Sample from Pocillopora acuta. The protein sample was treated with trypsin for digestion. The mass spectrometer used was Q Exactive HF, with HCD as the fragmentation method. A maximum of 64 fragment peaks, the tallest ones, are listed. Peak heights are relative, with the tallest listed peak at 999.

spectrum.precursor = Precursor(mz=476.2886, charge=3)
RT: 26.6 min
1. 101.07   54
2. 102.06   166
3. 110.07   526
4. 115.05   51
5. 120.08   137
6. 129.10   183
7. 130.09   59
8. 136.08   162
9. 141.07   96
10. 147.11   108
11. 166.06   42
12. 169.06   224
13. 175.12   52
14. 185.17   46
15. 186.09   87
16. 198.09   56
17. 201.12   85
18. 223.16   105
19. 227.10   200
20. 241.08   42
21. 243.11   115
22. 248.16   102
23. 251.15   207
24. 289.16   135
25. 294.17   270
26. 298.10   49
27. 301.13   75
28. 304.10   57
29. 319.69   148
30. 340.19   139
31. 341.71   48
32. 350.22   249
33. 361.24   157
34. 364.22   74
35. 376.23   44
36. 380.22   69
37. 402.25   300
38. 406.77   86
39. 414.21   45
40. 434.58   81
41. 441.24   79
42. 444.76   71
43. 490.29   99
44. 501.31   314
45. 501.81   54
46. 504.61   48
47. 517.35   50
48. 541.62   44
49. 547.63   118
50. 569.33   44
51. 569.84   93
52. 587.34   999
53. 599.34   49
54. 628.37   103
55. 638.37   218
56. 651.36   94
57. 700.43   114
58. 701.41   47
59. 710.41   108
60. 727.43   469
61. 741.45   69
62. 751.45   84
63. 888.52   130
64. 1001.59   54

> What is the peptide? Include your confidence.
KKLEEVIPELTK
Conf.: 99%

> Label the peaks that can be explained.
102.06 [immonium E]; 129.10 [b2^2+]; 130.09 [y1-NH3]; 147.11 [y1]; 248.16 [y2]; 294.17 [y5^2+]; 340.19 [internal-IPE]; 341.71 [y6-H2O^2+]; 361.24 [y3]; 364.22 [b6^2+]; 441.24 [internal-PELT]; 490.29 [y4]; 569.33 [y5-H2O]; 587.34 [y5]; 628.37 [b5]; 700.43 [y6]; 710.41 [b6-NH3]; 727.43 [b6]
Apparently also in the isolation window: EGGQEVYHLHIHVLGGR (4+), giving 175.12 [y1]; 289.16 [y3]; 402.25 [y4]; 501.31 [y5]; 638.37 [y6]; 751.45 [y7]; 888.52 [y8]